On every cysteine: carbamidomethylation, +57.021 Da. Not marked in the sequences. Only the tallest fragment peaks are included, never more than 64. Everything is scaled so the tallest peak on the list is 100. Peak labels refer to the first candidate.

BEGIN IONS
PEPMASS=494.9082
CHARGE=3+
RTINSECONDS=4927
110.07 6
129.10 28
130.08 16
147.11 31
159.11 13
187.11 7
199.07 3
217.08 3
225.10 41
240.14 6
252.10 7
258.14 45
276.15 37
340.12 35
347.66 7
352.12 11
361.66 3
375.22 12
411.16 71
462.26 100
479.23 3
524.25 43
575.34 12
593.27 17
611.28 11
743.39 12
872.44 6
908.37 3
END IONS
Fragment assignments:
147.11 y1
276.15 y2
375.22 y3
462.26 y4
575.34 y5
743.39 y7
872.44 y8
225.10 b2
340.12 b3
411.16 b4
524.25 b5
611.28 b6
908.37 b9
130.08 y1-NH3
258.14 y2-H2O
593.27 b6-H2O
361.66 b7-H2O(2+)
159.11 int SV-CO
187.11 int SV
199.07 int SE-H2O
217.08 int SE
110.07 immonium H
Assignment: SHDALSEN(-17.03)ALSVEK
Reliability: moderate
Neutral mass: 1481.703 Da

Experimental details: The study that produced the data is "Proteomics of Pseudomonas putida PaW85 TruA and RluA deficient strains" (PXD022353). The sample comes from Pseudomonas putida KT2440. The sample: strain: PaW85 (KT2440 isogenic); material: whole cells; genotype: wild type; medium: M9 glucose + casamino acids; time: mid-log phase. Digestion of the proteins employed trypsin. Mass spectrometer used: LTQ Orbitrap XL.